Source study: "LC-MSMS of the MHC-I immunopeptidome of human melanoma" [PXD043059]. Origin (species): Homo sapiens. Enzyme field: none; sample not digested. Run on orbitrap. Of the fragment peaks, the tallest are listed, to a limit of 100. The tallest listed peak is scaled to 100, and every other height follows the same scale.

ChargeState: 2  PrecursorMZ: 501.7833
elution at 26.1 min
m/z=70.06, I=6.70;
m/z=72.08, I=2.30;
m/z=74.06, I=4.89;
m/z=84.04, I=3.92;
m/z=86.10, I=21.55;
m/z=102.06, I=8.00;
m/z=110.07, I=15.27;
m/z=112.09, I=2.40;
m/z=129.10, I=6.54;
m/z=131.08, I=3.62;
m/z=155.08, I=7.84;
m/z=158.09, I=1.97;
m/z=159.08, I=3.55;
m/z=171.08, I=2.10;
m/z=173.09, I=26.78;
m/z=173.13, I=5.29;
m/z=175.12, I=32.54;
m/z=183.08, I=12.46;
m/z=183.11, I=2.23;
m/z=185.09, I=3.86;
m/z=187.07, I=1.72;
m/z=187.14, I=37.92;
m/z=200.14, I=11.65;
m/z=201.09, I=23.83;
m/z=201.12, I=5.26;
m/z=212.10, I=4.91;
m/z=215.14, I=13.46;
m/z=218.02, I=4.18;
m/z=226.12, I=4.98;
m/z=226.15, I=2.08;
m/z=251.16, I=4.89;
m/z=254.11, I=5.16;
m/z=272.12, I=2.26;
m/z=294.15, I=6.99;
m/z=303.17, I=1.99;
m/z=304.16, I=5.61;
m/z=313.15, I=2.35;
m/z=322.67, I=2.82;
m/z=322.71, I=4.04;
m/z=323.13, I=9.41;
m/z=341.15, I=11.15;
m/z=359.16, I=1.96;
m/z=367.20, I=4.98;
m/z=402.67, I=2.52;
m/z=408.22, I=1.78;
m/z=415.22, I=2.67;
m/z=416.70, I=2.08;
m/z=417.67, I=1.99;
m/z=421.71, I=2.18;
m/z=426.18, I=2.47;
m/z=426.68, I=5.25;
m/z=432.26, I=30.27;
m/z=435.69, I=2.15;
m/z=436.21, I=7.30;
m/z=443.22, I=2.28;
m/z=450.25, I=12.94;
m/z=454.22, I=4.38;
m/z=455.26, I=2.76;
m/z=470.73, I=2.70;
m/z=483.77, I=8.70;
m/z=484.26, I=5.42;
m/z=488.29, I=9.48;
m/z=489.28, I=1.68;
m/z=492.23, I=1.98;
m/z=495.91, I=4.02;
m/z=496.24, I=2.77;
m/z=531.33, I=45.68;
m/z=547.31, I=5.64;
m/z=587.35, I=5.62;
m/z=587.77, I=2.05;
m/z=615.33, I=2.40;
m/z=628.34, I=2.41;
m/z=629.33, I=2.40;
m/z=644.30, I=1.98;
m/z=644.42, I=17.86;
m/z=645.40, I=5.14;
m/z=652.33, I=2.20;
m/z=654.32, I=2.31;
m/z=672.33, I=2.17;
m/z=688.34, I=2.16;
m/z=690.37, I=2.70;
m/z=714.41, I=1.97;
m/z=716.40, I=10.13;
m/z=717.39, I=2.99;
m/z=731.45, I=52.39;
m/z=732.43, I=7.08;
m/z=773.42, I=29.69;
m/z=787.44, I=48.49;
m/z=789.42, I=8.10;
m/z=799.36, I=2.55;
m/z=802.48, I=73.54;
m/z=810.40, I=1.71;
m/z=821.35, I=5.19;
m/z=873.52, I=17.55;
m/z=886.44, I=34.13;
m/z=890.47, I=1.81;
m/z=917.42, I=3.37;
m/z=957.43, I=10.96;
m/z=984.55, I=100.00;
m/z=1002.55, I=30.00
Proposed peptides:
1) EAASLVKER (99%)
Mods: none
Formula: C42H75N13O15
Intensity explained: 43%
Backbone bonds with an ion: 8 of 8
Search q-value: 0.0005
Organism: Homo sapiens
Neutral mass: 1001.552 Da
Stretches of unproven order: none
Peaks accounted for: 175.12 (y1); 304.16 (y2); 432.26 (y3); 531.33 (y4); 644.42 (y5); 322.71 (y5^2); 731.45 (y6); 802.48 (y7); 873.52 (y8); 201.09 (b2); 272.12 (b3); 359.16 (b4); 158.09 (y1-NH3); 714.41 (y6-NH3); 183.08 (b2-H2O); 254.11 (b3-H2O); 341.15 (b4-H2O); 454.22 (b5-H2O); 102.06 (a1); 173.09 (a2); 1002.55 (precursor); 72.08 (imm. V); 84.04 (imm. E-H2O); 86.10 (imm. L/I); 112.09 (imm. R-NH3)